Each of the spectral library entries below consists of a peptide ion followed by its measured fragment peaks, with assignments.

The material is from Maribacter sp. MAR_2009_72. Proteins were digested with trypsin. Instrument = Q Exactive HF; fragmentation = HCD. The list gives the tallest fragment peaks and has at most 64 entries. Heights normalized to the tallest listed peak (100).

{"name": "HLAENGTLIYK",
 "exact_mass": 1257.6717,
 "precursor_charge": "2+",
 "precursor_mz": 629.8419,
 "peakList": [[1121.62,22,"y10"],[1008.53,79,"y9"],[949.50,27,"b9"],[937.50,12,"y8"],[932.48,5,"b9-NH3"],[931.50,5,"b9-H2O"],[921.51,4,"a9"],[836.42,38,"b8"],[819.40,10,"b8-NH3"],[818.41,12,"b8-H2O"],[816.50,4],[808.44,13,"y7"],[723.34,10,"b7"],[705.33,8,"b7-H2O"],[699.37,7],[682.34,5],[681.36,5],[621.33,6,"precursor-NH3^2"],[620.84,9,"precursor-H2O^2"],[613.34,10],[612.36,9],[568.27,7],[536.35,5,"y4"],[532.75,4],[516.28,18],[451.23,8,"b4"],[423.26,14,"y3"],[409.71,11,"b8-H2O^2"],[353.17,5,"b7-H2O^2"],[343.11,6],[327.16,4],[322.19,10,"b3"],[310.18,53,"y2"],[304.18,13,"b3-H2O"],[304.11,8],[304.08,6],[292.16,9,"y2-H2O"],[285.14,3],[274.19,8],[272.13,6],[260.20,7],[251.15,100,"b2"],[246.18,4],[244.16,7],[242.15,4],[234.12,4],[226.15,6],[223.16,92,"a2"],[218.15,4],[216.10,6],[178.13,4],[175.12,18],[166.06,4],[147.11,31,"y1"],[138.07,8],[136.08,30,"imm Y"],[130.09,18,"y1-NH3"],[129.10,42,"y1-H2O"],[110.07,91,"imm H"]]}
Confidence: 0.99

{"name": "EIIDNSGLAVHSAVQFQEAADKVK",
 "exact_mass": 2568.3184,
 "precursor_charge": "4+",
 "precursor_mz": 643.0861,
 "peakList": [[1421.73,8],[1420.75,10,"y13"],[1179.59,9],[1163.60,13,"y10"],[1146.58,7,"y10-NH3"],[1108.06,12],[1107.57,10,"y21^2"],[1099.56,7],[1064.53,7],[1051.51,13],[1050.04,7,"y20^2"],[1035.55,29,"y9"],[1034.50,7],[993.03,16,"y19^2"],[961.48,8,"b18-NH3^2"],[952.44,7],[949.52,17,"y18^2"],[921.00,9,"y17^2"],[889.47,10],[888.48,23,"y8"],[883.42,9],[873.48,11],[871.46,17,"y8-NH3"],[864.46,26,"y16^2"],[862.41,8],[828.94,12,"y15^2"],[792.36,11],[779.41,27,"y14^2"],[760.42,47,"y7"],[758.46,9],[742.40,9],[738.71,8,"y21^3"],[735.38,7],[727.36,7],[710.88,8,"y13^2"],[693.37,9],[662.35,7],[645.37,35],[633.34,7,"y18^3"],[632.39,8],[631.38,33,"y6"],[614.31,8],[565.30,7],[560.34,18,"y5"],[489.30,9,"y4"],[487.30,7],[374.28,16,"y3"],[343.16,7,"int IDN"],[338.21,7,"b3-H2O"],[276.13,11,"int QF"],[259.11,7,"int NSG"],[258.14,8,"int SGL"],[243.13,29,"b2"],[242.15,9,"int GLA"],[230.08,15,"int DN"],[229.12,22,"int ID"],[228.13,7,"int VQ"],[225.12,12,"b2-H2O"],[215.14,100,"a2"],[202.08,11,"int NS"],[201.12,15,"int ID-CO"],[199.18,12],[197.13,36],[183.11,9]]}
Confidence: 0.99

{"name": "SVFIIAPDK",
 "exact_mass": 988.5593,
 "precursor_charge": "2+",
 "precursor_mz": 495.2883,
 "peakList": [[821.40,4],[818.47,5],[809.43,5],[803.47,17,"y7"],[776.40,3],[747.87,5],[747.38,6],[705.39,6],[684.33,3],[678.84,13],[677.32,3],[670.33,3],[656.39,9,"y6"],[621.82,8],[576.34,6],[575.34,4],[564.80,7],[562.30,10],[543.31,28,"y5"],[528.31,13],[498.91,4],[498.58,4],[492.91,3],[486.23,3],[483.24,6],[465.23,7],[430.23,19,"y4"],[374.25,4,"int FII"],[371.22,4],[359.19,48,"y3"],[334.18,9,"b3"],[289.16,5],[261.16,10,"int FI"],[244.16,4],[239.11,16],[233.17,23,"int FI-CO"],[221.13,4],[213.16,6],[213.09,4,"int PD"],[212.10,4],[195.09,4],[187.11,27,"b2"],[185.16,14],[185.13,7,"int IA"],[181.10,4],[175.12,12],[171.11,10],[166.10,5],[159.11,78,"a2"],[158.09,3],[157.13,8,"int IA-CO"],[147.11,9,"y1"],[143.12,20],[136.08,18],[129.10,6,"y1-H2O"],[120.08,44,"imm F"],[114.09,4],[110.07,100],[87.06,6],[86.10,60,"imm L/I"],[84.08,5,"imm K-NH3"],[83.06,3],[72.08,20,"imm V"],[70.07,23,"imm P"]]}
Confidence: 0.99

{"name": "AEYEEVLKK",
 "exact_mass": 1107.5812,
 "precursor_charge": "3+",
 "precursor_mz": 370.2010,
 "peakList": [[831.32,3],[745.44,23,"y6"],[727.43,5,"y6-H2O"],[694.37,3],[692.30,7],[637.29,4],[616.40,35,"y5"],[598.39,7,"y5-H2O"],[533.18,5],[521.23,5],[510.27,19,"y8-H2O^2"],[487.36,14,"y4"],[454.76,24,"y7^2"],[422.16,8,"int EYE"],[404.15,6,"int EYE-H2O"],[388.29,15,"y3"],[373.23,3,"y6^2"],[364.22,11,"y6-H2O^2"],[358.16,7,"int EEV"],[355.07,3],[340.15,4,"int EEV-H2O"],[304.16,5],[304.10,4],[301.19,3],[299.70,3,"y5-H2O^2"],[293.11,20,"int EY"],[275.21,22,"y2"],[275.10,5,"int EY-H2O"],[265.12,43,"int EY-CO"],[259.09,7,"int EE"],[257.20,5,"y2-H2O"],[248.16,8],[247.11,14],[244.18,5,"y4^2"],[242.19,20,"int LK"],[241.08,5,"int EE-H2O"],[229.12,5,"int EV"],[215.14,3],[213.38,9],[202.09,8],[201.09,22,"b2"],[197.13,5],[187.14,10],[175.12,7],[173.09,69,"a2"],[169.13,4],[155.08,23],[147.11,25,"y1"],[143.12,15],[138.05,3],[136.08,100,"imm Y"],[136.06,5],[130.09,12,"y1-NH3"],[129.10,72,"y1-H2O"],[128.07,3],[127.09,3],[120.08,8],[119.05,3],[110.06,3],[102.06,51,"imm E"],[101.07,4],[86.10,45,"imm L/I"],[84.08,40,"imm K-NH3"],[84.04,15,"imm E-H2O"]]}
Confidence: 0.99

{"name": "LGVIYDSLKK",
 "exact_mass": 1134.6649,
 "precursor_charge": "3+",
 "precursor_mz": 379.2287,
 "peakList": [[866.50,7,"y7"],[753.41,21,"y6"],[685.32,3],[652.41,13],[642.43,2],[590.35,11,"y5"],[573.33,2],[570.30,2],[529.35,26],[512.31,2],[489.28,2],[475.32,5,"y4"],[461.29,4],[461.20,2],[433.75,4,"y7^2"],[416.26,13],[399.23,3],[366.13,3,"int YDS"],[310.21,2],[307.17,2],[294.18,4],[293.67,5],[288.20,3],[277.16,2,"int IY"],[275.21,3,"y2"],[271.18,2],[270.18,5,"b3"],[251.15,7],[249.16,5,"int IY-CO"],[244.17,2],[242.19,2,"a3"],[238.16,2,"y4^2"],[237.13,2],[234.12,2],[228.13,6],[213.38,2],[213.16,2,"int VI"],[211.14,2],[200.14,23],[199.18,2],[198.02,5],[187.07,2],[185.16,7,"int VI-CO"],[183.11,6],[181.00,3],[175.12,9],[171.11,5,"b2"],[159.08,3],[157.10,6,"int GV"],[155.12,2],[147.11,10,"y1"],[143.12,4,"a2"],[141.07,3],[136.08,13,"imm Y"],[130.09,5,"y1-NH3"],[130.07,2],[129.10,36,"y1-H2O"],[120.08,9],[110.07,6],[108.98,2],[88.04,11,"imm D"],[86.10,100,"imm L/I"],[84.08,11,"imm K-NH3"],[84.04,3]]}
Confidence: 0.99